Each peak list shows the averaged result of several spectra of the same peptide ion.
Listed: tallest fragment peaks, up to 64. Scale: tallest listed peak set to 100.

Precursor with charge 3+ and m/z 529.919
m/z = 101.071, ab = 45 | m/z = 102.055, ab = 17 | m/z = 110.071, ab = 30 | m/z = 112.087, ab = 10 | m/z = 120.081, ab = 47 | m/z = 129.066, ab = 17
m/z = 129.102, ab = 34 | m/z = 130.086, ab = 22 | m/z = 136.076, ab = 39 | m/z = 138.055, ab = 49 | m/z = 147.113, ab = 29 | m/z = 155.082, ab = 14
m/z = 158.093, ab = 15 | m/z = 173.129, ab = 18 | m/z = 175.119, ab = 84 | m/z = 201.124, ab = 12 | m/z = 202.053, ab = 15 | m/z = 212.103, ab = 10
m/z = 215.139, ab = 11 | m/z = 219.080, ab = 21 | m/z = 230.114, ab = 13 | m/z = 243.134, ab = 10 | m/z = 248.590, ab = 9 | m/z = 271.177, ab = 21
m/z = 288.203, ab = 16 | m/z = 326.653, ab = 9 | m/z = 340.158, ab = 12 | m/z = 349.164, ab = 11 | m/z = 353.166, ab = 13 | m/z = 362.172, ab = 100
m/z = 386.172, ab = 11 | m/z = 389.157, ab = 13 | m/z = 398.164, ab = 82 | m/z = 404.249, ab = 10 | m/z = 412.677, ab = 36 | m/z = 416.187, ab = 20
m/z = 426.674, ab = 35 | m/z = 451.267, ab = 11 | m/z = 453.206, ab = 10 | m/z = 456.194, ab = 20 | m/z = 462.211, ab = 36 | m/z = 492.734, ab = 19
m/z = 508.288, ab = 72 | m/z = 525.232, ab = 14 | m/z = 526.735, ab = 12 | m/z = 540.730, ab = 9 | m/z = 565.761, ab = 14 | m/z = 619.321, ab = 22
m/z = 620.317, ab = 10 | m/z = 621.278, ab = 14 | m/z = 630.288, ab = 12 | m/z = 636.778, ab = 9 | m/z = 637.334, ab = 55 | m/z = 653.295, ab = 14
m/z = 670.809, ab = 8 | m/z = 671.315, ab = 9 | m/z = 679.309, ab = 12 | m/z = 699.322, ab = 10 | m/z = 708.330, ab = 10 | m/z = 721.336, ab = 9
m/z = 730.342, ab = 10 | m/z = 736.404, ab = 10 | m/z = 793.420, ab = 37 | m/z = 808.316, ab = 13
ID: GATVELADGVEGYLR plus a potassium ion in place of a proton (+37.956 Da), site not determined
Estimated confidence: near certain, 99%
Taxon: Escherichia coli
Annotated peaks:
- y1, 175.119
- y2, 288.203
- y3, 451.267
- y4, 508.288
- y5, 637.334
- y6, 736.404
- y7, 793.420
- y11 2+, 630.288
- y13 2+, 730.342
- b2, 129.066
- b3, 230.114
- y1-NH3, 158.093
- y2-NH3, 271.177
- y5-H2O, 619.321
- y11-H2O 2+, 621.278
- y12-NH3 2+, 671.315
- y13-H2O 2+, 721.336
- b3-H2O, 212.103
- a2, 101.071
- E immonium, 102.055
- R-NH3 immonium, 112.087
- Y immonium, 136.076
- y5-H2O 13C, 620.317

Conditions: The analysed material came from Escherichia coli. These are HCD spectra.